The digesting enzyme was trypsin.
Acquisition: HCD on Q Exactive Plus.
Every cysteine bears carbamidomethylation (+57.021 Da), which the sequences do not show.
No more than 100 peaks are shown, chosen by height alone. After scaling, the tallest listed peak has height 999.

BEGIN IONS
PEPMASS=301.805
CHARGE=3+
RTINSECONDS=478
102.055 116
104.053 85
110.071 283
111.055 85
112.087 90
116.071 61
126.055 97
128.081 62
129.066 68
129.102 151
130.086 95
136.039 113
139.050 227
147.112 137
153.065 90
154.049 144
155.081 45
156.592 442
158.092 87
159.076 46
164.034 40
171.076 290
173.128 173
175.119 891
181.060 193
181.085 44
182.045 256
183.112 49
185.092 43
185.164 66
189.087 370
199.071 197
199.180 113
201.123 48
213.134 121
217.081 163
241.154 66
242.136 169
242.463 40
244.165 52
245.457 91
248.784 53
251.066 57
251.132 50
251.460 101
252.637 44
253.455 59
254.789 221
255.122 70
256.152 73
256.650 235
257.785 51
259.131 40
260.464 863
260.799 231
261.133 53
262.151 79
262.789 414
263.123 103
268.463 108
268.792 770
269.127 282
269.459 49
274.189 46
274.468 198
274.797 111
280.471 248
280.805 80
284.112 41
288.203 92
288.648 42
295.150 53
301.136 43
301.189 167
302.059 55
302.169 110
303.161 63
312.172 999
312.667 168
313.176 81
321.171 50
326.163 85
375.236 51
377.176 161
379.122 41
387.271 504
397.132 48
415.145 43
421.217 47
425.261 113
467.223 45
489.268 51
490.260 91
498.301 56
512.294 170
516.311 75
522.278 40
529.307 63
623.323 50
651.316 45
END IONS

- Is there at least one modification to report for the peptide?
  Yes, this peptide has oxidation on M2.

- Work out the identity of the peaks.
  175.119 (y1 +R); 156.592 (y2^2 +H); 425.261 (y3 +I); 213.134 (y3^2); 512.294 (y4 +S); 256.650 (y4^2); 321.171 (y5^2 +E); 158.092 (y1-NH3); 295.150 (y2-NH3); 623.323 (y5-H2O); 199.071 (b2-CH4SO); 415.145 (b4-CH4SO); 280.471 (prec-CH4SO^3); 467.223 (internal-ESIH); 102.055 (imm. E); 104.053 (imm. M); 110.071 (imm. H); 112.087 (imm. R-NH3); 280.805 (prec-CH4SO^3 13C)

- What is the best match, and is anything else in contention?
  1) DM[Oxidation]ESIHR (99%)